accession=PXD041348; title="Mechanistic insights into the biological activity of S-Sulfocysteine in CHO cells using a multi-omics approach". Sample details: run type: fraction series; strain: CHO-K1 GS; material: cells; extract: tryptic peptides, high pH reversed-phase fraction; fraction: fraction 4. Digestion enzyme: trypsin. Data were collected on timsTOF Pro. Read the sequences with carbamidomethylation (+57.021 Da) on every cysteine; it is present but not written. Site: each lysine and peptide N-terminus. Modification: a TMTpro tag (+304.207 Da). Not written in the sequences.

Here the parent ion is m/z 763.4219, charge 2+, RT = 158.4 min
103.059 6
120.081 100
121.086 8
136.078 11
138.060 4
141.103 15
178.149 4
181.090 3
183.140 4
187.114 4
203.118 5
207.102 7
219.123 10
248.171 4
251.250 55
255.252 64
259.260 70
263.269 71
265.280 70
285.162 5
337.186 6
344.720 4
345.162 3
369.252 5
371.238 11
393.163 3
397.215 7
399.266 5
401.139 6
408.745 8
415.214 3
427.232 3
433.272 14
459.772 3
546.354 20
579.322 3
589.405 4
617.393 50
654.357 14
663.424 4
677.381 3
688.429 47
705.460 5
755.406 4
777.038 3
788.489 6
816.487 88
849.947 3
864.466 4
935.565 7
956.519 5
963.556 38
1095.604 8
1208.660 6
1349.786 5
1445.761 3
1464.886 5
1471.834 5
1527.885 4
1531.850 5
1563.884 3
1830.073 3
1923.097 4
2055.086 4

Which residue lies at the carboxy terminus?
L/I (leucine or isoleucine).

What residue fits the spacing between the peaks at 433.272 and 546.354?
They sit 113.082 apart, and that matches leucine or isoleucine (L/I) (residue mass 113.084).

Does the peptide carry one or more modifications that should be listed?
No reportable modification.

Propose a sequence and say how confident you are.
1. QLAAQFMNVSL - 0.99

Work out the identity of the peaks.
  120.08 F immonium
  121.09 F immonium M+1
  415.21 y4-NH3
  433.27 b1
  546.35 b2
  617.39 b3
  688.43 b4
  788.49 a5
  816.49 b5
  935.57 a6
  963.56 b6

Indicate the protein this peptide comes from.
BH3-interacting domain death agonist (A0A8C2QKZ7), residues 103 to 113 (shared; other genes: 1).